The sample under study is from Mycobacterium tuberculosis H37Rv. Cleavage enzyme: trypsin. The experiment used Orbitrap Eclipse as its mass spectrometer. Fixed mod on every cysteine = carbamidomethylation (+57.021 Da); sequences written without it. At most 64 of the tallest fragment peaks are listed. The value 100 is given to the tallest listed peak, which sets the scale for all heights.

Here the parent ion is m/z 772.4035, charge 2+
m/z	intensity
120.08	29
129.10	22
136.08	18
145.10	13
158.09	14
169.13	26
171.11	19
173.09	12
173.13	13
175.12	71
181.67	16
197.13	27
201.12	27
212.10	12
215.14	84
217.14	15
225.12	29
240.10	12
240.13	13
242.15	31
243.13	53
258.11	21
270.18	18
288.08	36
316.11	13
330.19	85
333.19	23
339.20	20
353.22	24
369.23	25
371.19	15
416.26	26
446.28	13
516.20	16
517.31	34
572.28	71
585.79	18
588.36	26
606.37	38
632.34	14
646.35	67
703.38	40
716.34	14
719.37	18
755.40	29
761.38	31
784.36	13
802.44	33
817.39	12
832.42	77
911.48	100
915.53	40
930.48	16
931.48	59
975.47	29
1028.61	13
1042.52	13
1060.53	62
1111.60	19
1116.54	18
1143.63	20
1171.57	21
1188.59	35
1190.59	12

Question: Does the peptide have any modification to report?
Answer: No, none.

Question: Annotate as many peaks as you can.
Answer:
175.12  y1 +R
416.26  y4 +VAA
632.34  y6 +TD
703.38  y7 +A
802.44  y8 +V
915.53  y9 +L
1028.61  y10 +I
1143.63  y11 +D
288.08  b3 +DGD
516.20  b5 +ID
158.09  y1-NH3

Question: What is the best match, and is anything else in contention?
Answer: DGDIDILVATDVAAR
ID confidence: 99%
Probably mixed in: ELIQEVADEAIGTR, charge 2, m/z 772.40; its peaks: b2 243.13, y3 333.19, y4 446.28, y5 517.31, y6 646.35, y7 761.38, y8 832.42, y9 931.48, y10 1060.53, y11 1188.59